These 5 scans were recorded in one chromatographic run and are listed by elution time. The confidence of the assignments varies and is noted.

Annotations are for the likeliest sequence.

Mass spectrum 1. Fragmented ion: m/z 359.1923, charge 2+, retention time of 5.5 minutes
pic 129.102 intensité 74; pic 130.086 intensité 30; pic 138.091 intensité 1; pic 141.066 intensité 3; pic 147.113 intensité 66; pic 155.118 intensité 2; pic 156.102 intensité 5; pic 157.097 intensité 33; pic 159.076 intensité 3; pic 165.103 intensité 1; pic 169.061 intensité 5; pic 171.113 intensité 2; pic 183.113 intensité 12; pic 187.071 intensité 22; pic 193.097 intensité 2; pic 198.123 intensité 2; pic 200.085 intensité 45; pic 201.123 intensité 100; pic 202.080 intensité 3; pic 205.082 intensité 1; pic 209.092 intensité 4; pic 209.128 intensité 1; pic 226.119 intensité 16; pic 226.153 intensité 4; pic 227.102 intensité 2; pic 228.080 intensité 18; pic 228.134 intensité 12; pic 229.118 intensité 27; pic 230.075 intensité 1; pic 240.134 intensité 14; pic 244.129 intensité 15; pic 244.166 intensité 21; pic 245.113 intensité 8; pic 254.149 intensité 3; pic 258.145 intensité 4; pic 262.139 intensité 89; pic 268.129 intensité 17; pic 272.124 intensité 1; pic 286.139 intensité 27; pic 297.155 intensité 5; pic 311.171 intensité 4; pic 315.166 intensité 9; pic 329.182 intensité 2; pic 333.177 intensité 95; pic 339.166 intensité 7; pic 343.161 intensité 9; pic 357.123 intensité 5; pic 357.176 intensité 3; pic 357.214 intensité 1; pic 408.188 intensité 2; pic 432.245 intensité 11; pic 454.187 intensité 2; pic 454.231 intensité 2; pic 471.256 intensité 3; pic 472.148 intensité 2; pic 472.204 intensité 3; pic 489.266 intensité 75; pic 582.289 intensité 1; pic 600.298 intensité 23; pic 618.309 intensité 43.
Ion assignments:
- 147.113: y1
- 262.139: y2
- 333.177: y3
- 432.245: y4
- 489.266: y5
- 618.309: y6
- 229.118: b2
- 286.139: b3
- 129.102: y1-H2O
- 130.086: y1-NH3
- 244.129: y2-H2O
- 245.113: y2-NH3
- 315.166: y3-H2O
- 471.256: y5-H2O
- 600.298: y6-H2O
- 268.129: b3-H2O
- 201.123: a2
- 258.145: a3
- 157.097: GV internal
- 159.076: EG-CO internal
- 169.061: EG-H2O internal
- 171.113: VA internal
- 187.071: EG internal
- 228.134: GVA internal
- 343.161: GVAD internal
- 357.176: EGVA internal
Call: VEGVADK (almost certain, 98%)
Modified residues: none; Precursor mass error: -0.6 ppm; Intensity explained: 80%; Bonds covered: 6 of 6; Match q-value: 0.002

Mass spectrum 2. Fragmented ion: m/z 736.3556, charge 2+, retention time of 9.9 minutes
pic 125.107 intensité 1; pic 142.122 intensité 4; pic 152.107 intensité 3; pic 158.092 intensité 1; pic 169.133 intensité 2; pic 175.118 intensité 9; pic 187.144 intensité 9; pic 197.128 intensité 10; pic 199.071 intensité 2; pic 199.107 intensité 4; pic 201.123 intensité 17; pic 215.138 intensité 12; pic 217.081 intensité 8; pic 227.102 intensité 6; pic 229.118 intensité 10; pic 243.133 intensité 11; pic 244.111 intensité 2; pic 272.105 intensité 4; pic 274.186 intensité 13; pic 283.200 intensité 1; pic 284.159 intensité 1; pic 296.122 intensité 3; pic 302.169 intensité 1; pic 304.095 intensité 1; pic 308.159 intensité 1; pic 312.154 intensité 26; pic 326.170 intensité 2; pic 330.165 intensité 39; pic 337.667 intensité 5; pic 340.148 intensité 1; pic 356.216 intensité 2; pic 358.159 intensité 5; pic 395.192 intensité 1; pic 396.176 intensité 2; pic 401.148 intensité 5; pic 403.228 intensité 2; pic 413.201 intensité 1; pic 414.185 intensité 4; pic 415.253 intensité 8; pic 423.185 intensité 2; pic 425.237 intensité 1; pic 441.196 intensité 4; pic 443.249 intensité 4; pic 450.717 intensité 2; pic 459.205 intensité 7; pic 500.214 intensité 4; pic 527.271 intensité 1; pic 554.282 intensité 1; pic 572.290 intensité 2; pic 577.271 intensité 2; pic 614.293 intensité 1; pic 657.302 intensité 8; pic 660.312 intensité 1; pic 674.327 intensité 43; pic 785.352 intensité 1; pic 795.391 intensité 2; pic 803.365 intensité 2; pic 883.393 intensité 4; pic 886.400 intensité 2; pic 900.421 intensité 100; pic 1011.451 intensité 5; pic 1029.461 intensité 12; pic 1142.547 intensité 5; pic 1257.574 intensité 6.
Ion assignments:
- 175.118: y1
- 900.421: y7
- 450.717: y7++
- 1029.461: y8
- 1142.547: y9
- 243.133: b2
- 330.165: b3
- 443.249: b4
- 572.290: b5
- 158.092: y1-NH3
- 883.393: y7-NH3
- 1011.451: y8-H2O
- 312.154: b3-H2O
- 425.237: b4-H2O
- 554.282: b5-H2O
- 215.138: a2
- 302.169: a3
- 415.253: a4
- 199.071: ES-H2O internal
- 201.123: SL internal
- 217.081: ES internal
- 459.205: ESLE internal
Call: IESLEFDYDGKR (more likely than not, 75%)

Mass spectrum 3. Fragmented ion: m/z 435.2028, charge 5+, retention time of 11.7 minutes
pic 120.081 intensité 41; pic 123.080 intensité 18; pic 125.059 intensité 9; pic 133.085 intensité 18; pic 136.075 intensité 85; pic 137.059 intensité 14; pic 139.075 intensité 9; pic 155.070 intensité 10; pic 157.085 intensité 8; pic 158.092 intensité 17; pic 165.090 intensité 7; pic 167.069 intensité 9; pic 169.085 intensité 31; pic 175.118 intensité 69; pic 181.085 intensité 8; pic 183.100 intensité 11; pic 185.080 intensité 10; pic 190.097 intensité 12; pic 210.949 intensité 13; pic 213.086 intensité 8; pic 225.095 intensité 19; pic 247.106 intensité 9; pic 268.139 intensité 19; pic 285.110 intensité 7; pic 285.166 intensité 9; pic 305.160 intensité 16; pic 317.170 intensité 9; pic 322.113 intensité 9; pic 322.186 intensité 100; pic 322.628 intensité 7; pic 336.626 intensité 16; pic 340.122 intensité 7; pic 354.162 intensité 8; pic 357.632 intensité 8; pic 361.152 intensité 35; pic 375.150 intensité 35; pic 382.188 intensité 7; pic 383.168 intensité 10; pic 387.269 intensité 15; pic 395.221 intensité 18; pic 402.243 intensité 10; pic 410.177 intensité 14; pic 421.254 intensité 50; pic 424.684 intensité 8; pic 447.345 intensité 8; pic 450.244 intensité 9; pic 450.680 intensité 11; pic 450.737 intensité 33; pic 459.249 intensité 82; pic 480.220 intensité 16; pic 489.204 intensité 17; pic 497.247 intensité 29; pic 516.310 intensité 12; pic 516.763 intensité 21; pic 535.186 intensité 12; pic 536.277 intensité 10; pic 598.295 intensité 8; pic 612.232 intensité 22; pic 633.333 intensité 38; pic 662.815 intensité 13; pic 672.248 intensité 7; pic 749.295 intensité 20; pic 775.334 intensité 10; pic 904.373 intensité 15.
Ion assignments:
- 175.118: y1
- 322.186: y2
- 421.254: y3
- 536.277: y4
- 633.333: y5
- 317.170: y5++
- 395.221: y6++
- 459.249: y7++
- 516.763: y8++
- 598.295: y9++
- 662.815: y10++
- 340.122: b3
- 612.232: b6
- 749.295: b7
- 375.150: b7++
- 424.684: b8++
- 489.204: b9++
- 158.092: y1-NH3
- 305.160: y2-NH3
- 450.244: y7-H2O++
- 450.737: y7-NH3++
- 322.113: b3-H2O
- 213.086: PD internal
- 225.095: SH internal
- 285.166: QR internal
- 410.177: HSGQ internal
- 497.247: DQRP internal
- 120.081: imm. F
- 136.075: imm. Y
Call: DSHSGQHVEYDQRPDVFR (almost certain, 99%)
Modified residues: none; Precursor mass error: -0.2 ppm; Intensity explained: 66%; Bonds covered: 13 of 17; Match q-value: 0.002

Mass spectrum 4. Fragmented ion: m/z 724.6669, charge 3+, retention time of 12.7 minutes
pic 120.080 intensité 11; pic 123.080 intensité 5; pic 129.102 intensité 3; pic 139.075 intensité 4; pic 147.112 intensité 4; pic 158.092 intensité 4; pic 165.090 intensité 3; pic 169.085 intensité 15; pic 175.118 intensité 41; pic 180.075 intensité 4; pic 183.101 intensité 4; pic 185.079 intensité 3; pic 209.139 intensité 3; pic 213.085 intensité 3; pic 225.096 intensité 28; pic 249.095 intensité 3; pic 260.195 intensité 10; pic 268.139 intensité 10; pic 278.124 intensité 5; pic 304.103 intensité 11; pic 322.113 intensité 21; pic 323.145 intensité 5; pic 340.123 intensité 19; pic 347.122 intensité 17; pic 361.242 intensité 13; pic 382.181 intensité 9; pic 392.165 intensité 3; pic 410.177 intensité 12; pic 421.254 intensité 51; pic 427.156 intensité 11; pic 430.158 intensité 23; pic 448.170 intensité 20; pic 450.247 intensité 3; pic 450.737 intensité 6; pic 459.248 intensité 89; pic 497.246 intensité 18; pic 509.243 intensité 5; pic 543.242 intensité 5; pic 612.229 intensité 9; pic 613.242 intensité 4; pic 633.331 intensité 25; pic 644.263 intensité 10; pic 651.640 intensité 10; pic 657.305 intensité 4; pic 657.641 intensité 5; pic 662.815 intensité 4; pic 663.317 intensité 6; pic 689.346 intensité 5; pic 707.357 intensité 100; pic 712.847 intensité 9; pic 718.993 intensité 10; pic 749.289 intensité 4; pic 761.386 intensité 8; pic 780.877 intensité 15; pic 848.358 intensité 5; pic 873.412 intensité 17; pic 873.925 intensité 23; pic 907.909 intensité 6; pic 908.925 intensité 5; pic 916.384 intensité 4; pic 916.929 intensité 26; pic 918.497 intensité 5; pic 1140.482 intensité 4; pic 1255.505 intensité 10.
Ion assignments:
- 175.118: y1
- 421.254: y3
- 633.331: y5
- 459.248: y7++
- 662.815: y10++
- 780.877: y12++
- 873.412: y14++
- 916.929: y15++
- 657.305: y16+++
- 340.123: b3
- 427.156: b4
- 612.229: b6
- 749.289: b7
- 848.358: b8
- 1255.505: b11
- 158.092: y1-NH3
- 450.247: y7-H2O++
- 450.737: y7-NH3++
- 322.113: b3-H2O
- 718.993: parent-NH3+++
- 213.085: PD internal
- 225.096: SH internal
- 323.145: GQH internal
- 410.177: HSGQ internal
- 497.246: DQRP internal
- 120.080: imm. F
- 657.641: y16+++ isotope
- 663.317: y10++ isotope
Call: DSHSGQHVEYDQRPDVFR (almost certain, 99%)
Modified residues: none; Precursor mass error: +0.4 ppm; Intensity explained: 55%; Bonds covered: 10 of 17; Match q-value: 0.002

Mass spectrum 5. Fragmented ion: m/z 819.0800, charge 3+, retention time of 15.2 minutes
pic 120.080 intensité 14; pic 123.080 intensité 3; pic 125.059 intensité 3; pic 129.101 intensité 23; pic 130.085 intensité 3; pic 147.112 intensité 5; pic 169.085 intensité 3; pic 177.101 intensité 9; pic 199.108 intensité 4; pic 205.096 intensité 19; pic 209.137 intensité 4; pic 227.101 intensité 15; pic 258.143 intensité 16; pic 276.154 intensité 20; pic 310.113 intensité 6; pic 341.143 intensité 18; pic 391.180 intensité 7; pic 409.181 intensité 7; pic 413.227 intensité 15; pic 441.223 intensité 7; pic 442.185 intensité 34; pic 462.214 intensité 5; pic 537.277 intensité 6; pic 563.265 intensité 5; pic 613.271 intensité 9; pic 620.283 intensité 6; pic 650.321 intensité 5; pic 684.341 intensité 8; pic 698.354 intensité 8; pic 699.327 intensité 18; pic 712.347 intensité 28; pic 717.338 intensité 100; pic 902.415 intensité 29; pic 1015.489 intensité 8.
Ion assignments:
- 147.112: y1
- 276.154: y2
- 391.180: y3
- 462.214: y4
- 563.265: y5
- 620.283: y6
- 717.338: y7
- 902.415: y9
- 205.096: b2
- 441.223: b4
- 613.271: b6
- 129.101: y1-H2O
- 130.085: y1-NH3
- 258.143: y2-H2O
- 699.327: y7-H2O
- 177.101: a2
- 413.227: a4
- 199.108: PE-CO internal
- 227.101: PE internal
- 310.113: HGD internal
- 341.143: PEN internal
- 409.181: VHGD internal
- 120.080: imm. F
Call: GFVHGDVKPENFLLGQPGTADEK (almost certain, 99%)
Modified residues: none; Precursor mass error: +0.1 ppm; Intensity explained: 76%; Bonds covered: 11 of 22; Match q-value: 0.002

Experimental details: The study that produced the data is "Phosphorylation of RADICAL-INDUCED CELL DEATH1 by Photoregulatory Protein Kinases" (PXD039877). Source organism: Arabidopsis thaliana. The proteins underwent trypsin digestion. Peptides were fragmented with HCD and the spectra were recorded on Q Exactive HF.